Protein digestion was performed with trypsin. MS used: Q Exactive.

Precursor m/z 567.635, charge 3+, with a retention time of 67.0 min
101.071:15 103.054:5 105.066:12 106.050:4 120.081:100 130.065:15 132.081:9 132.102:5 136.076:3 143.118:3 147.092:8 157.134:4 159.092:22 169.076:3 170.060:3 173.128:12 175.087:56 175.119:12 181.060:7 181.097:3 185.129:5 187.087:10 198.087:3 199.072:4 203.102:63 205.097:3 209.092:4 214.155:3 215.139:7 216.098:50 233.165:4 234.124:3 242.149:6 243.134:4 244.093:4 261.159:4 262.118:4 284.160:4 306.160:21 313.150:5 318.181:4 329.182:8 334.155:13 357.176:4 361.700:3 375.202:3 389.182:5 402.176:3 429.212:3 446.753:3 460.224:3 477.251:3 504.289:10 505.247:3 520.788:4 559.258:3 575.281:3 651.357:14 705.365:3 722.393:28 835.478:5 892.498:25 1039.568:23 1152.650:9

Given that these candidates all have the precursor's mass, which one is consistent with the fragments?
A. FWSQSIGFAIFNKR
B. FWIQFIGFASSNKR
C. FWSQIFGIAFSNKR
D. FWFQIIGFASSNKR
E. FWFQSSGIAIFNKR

Candidate C, FWSQIFGIAFSNKR. Matching the b and y ions to the spectrum gives 3 for A, 3 for B, 11 for C, 3 for D and 2 for E.

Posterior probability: 0.98
Identified fragments:
m/z 101.071: Q immonium
m/z 120.081: F immonium
m/z 157.134: int. IA-CO
m/z 159.092: W immonium
m/z 175.119: y1
m/z 185.129: int. IA
m/z 198.087: int. SQ-H2O
m/z 205.097: int. FG
m/z 214.155: int. QI-CO
m/z 216.098: int. SQ
m/z 233.165: int. IF-CO
m/z 242.149: int. QI
m/z 261.159: int. IF
m/z 306.160: a2
m/z 318.181: int. IFG
m/z 329.182: int. SQI
m/z 334.155: b2
m/z 361.700: y6^2
m/z 402.176: int. WSQ
m/z 446.753: y8^2
m/z 504.289: y4
m/z 651.357: y5
m/z 705.365: y6-NH3
m/z 722.393: y6
m/z 835.478: y7
m/z 892.498: y8
m/z 1039.568: y9
m/z 1152.650: y10